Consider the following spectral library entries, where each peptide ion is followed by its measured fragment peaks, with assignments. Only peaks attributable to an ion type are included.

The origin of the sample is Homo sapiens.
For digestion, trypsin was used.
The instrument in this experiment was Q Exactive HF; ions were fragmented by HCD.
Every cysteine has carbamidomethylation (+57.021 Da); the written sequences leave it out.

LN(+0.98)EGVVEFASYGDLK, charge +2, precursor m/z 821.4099
120.081 (0.311) "immonium F"
129.102 (0.518) "y_1-H2O"
136.075 (0.491) "immonium Y"
147.113 (0.333) "y_1"
229.118 (0.416) "b_2"
260.196 (0.353) "y_2"
302.099 (0.574) "int N(+0.98)EG"
330.165 (0.220) "a_3"
358.160 (0.253) "b_3"
401.166 (0.466) "int N(+0.98)EGV"
432.243 (0.158) "y_4"
595.311 (0.278) "y_5"
682.342 (0.300) "y_6"
753.374 (0.356) "y_7"
900.440 (0.470) "y_8"
1029.487 (0.713) "y_9"
1128.557 (1.000) "y_10"
1284.646 (0.368) "y_12"
Assignment confidence: 98%

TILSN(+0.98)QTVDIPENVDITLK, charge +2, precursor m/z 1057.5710
129.102 (0.051) "y_1-H2O"
147.113 (0.054) "y_1"
187.144 (0.303) "a_2"
201.124 (0.072) "int LS"
215.139 (0.378) "b_2"
244.093 (0.045) "int N(+0.98)Q"
260.197 (0.043) "y_2"
316.150 (0.045) "int LSN(+0.98)"
328.185 (0.043) "int VDI"
328.224 (0.103) "b_3"
331.125 (0.079) "int SN(+0.98)Q"
345.139 (0.031) "int N(+0.98)QT"
361.244 (0.143) "y_3"
415.255 (0.052) "b_4"
432.174 (0.048) "int SN(+0.98)QT"
440.213 (0.050) "int PENV"
444.208 (0.100) "int LSN(+0.98)Q"
474.328 (0.097) "y_4"
512.274 (0.038) "b_5-H2O"
530.282 (0.034) "b_5"
555.240 (0.145) "int PENVD"
589.357 (0.125) "y_5"
640.333 (0.081) "b_6-H2O"
658.344 (0.037) "b_6"
668.325 (0.100) "int PENVDI"
742.356 (0.046) "b_7-NH3"
802.471 (0.061) "y_7"
840.444 (0.042) "b_8-H2O"
955.477 (0.054) "b_9-H2O"
973.493 (0.065) "b_9"
1011.536 (0.032) "y_9-NH3"
1028.562 (1.000) "y_9"
1141.649 (0.167) "y_10"
1256.672 (0.341) "y_11"
1355.746 (0.153) "y_12"
1456.792 (0.172) "y_13"
1567.824 (0.038) "y_14-NH3"
1699.877 (0.044) "y_15"
1700.895 (0.051) "y_15+i"
1786.917 (0.067) "y_16"
Assignment confidence: 99%